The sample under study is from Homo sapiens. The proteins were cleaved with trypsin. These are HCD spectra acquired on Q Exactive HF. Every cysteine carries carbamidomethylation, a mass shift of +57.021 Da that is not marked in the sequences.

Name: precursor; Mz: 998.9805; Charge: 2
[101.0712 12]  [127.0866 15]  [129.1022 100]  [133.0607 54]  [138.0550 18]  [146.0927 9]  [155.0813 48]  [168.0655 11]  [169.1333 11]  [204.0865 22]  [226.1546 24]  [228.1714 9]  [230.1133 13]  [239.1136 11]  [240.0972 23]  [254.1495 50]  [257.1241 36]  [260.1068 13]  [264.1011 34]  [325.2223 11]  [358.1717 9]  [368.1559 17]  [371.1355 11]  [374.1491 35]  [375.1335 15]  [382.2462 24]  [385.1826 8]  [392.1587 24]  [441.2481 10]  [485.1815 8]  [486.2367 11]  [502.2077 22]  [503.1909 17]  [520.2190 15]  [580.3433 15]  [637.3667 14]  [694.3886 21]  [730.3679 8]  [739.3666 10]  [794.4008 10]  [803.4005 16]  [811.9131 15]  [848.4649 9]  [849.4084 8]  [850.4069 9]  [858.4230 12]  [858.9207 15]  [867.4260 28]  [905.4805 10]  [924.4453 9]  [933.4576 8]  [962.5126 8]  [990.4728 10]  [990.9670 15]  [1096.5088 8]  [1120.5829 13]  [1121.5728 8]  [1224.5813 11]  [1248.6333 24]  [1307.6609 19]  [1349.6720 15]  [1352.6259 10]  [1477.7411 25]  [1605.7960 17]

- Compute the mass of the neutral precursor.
  Neutral mass = 2 × (m/z − 1.00728) = 1995.946 Da.

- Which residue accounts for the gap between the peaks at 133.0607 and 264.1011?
  Measured gap 131.0404 versus residue mass 131.0405: a match to methionine (M).

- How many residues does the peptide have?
  21 residues long.

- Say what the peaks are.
  y1 = 133.0607 | y2 = 264.1011 | y3 = 392.1587 | y4 = 520.2190 | b2 = 155.0813 | b3 = 254.1495 | b4 = 382.2462 | b6 = 580.3433 | b7 = 637.3667 | b8 = 694.3886 | b10 = 848.4649 | b11 = 905.4805 | b12 = 962.5126 | b14 = 1120.5829 | b15 = 1248.6333 | b16 = 1349.6720 | b17 = 1477.7411 | b17²⁺ = 739.3666 | b18 = 1605.7960 | b18²⁺ = 803.4005 | b19²⁺ = 867.4260 | y3-H2O = 374.1491 | y3-NH3 = 375.1335 | y4-H2O = 502.2077 | y4-NH3 = 503.1909 | b17-H2O²⁺ = 730.3679 | b18-H2O²⁺ = 794.4008 | b19-H2O²⁺ = 858.4230 | b19-NH3²⁺ = 858.9207 | b20-NH3²⁺ = 924.4453 | a2 = 127.0866 | a3 = 226.1546 | precursor-NH3²⁺ = 990.4728 | internal-VK = 228.1714 | internal-TQ = 230.1133 | internal-QQ = 257.1241 | internal-QM = 260.1068 | internal-PVK = 325.2223 | internal-QTQ = 358.1717 | internal-QQQ = 385.1826 | Imm-Q = 101.0712 | precursor-NH3²⁺ 13C = 990.9670

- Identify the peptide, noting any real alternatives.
  GPVKPTGGPGGGGTQTQQQMN
How sure: very high, 99%

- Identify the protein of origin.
  Probable ATP-dependent RNA helicase DDX6 (DDX6, P26196), residues 23 to 43.

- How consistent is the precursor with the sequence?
  By calculation the m/z is 998.9789, which means an error of +1.6 ppm.

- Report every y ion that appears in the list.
  y1, y2, y3 and y4.

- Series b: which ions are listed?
  b2, b3, b4, b6, b7, b8, b10, b11, b12, b14, b15, b16, b17, b18 and b19.